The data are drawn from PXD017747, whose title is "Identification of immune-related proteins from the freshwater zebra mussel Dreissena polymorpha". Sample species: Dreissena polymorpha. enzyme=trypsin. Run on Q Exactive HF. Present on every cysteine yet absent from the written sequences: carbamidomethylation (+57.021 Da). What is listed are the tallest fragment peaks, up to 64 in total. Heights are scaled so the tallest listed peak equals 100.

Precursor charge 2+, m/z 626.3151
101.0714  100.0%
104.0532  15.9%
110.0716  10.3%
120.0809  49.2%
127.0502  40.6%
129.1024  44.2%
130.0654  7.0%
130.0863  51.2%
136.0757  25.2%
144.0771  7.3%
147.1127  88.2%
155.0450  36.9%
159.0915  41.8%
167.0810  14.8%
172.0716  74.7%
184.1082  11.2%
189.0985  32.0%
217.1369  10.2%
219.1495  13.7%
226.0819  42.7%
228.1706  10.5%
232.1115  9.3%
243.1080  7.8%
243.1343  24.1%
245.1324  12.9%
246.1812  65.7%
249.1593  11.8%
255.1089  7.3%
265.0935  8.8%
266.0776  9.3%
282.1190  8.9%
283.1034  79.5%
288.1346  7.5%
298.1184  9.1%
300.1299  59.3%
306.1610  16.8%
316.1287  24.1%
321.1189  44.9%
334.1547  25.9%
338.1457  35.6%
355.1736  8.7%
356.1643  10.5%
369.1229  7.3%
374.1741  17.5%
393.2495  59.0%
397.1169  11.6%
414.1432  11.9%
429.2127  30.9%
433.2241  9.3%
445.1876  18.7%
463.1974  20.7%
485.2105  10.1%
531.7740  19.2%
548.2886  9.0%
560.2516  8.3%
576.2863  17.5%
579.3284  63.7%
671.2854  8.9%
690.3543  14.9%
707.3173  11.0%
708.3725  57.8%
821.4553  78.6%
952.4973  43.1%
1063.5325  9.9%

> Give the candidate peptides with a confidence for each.
GNQMLEWFVK, very high, 99%

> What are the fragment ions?
101.0714 Q immonium | 104.0532 M immonium | 120.0809 F immonium | 129.1024 y1-H2O | 130.0863 y1-NH3 | 144.0771 a2 | 147.1127 y1 | 155.0450 b2-NH3 | 159.0915 W immonium | 172.0716 b2 | 217.1369 internal ML-CO | 228.1706 y2-H2O | 243.1080 internal NQ | 243.1343 internal LE | 245.1324 internal ML | 246.1812 y2 | 282.1190 b3-H2O | 283.1034 b3-NH3 | 288.1346 internal EW-CO | 298.1184 internal EW-H2O | 300.1299 b3 | 306.1610 internal WF-CO | 316.1287 internal EW | 334.1547 internal WF | 356.1643 internal MLE-H2O | 374.1741 internal MLE | 393.2495 y3 | 414.1432 b4-NH3 | 429.2127 internal LEW | 433.2241 internal WFV | 445.1876 internal EWF-H2O | 463.1974 internal EWF | 531.7740 y8-H2O++ | 560.2516 internal MLEW | 579.3284 y4 | 690.3543 y5-H2O | 708.3725 y5 | 821.4553 y6 | 952.4973 y7 | 1063.5325 y8-NH3

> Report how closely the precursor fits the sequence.
m/z (calc) = 626.3132; error = +3.1 ppm.

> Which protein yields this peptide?
Granulins domain-containing protein (DPMN_059675, A0A9D4C4F7), residues 795 to 804.

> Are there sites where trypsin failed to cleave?
It has none.